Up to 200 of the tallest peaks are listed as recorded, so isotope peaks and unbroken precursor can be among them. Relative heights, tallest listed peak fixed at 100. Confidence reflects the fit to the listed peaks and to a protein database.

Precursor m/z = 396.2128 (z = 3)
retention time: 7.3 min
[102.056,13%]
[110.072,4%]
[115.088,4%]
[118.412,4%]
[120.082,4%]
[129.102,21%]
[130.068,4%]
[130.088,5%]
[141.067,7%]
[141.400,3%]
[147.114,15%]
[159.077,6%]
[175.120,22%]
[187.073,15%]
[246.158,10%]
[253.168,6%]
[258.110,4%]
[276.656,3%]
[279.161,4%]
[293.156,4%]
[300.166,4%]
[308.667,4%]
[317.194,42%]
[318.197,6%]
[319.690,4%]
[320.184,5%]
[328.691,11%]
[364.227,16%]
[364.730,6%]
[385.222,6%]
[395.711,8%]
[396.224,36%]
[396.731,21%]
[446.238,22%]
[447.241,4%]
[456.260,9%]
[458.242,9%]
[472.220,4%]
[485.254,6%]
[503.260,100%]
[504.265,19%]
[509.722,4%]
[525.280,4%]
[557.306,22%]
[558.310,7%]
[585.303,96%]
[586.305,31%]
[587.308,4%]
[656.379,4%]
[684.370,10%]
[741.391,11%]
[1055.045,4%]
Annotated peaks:
ion	m/z
y1	175.120
y2	246.158
y3	317.194
y4	446.238
y5	503.260
b4	456.260
b5	585.303
b5++	293.156
b6	684.370
b7	741.391
y3-NH3	300.166
y5-H2O	485.254
b2-NH3	253.168
a5	557.306
a6	656.379
int EG-CO	159.077
int EG	187.073
int GEA	258.110
int REGE	472.220
immonium E	102.056
y3 isotope	318.197
y4 isotope	447.241
y5 isotope	504.265
a5 isotope	558.310
b5 isotope	586.305
b5 2nd isotope	587.308
Plausible peptides:
1. IREGEVGEAAR 0.99
PTMs: none; Elemental formula: C48H83N17O18; Calculated mass: 1185.6102 Da; Intensity explained: 69%; Bonds covered: 7 of 10; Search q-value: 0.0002; Source protein: Sensory/regulatory protein RpfC (C3Y92_08115, A0A4P6HJY6); Residues: 742-752

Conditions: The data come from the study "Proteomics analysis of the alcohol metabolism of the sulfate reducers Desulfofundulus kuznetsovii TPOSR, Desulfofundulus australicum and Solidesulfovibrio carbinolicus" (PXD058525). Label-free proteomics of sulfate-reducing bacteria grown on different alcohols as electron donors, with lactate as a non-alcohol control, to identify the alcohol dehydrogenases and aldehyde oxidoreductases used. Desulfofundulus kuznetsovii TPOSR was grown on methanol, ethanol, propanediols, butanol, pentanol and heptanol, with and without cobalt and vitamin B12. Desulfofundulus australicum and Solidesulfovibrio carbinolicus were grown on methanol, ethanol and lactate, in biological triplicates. Conditions of this sample: material: cells; genotype: wild type; treatment: electron donor: ethanol; dose: 20 mM; medium: sulfate basal medium with cobalt and vitamin B12; time: mid-exponential phase. Digested with trypsin. Instrument: Orbitrap Exploris 480, HCD.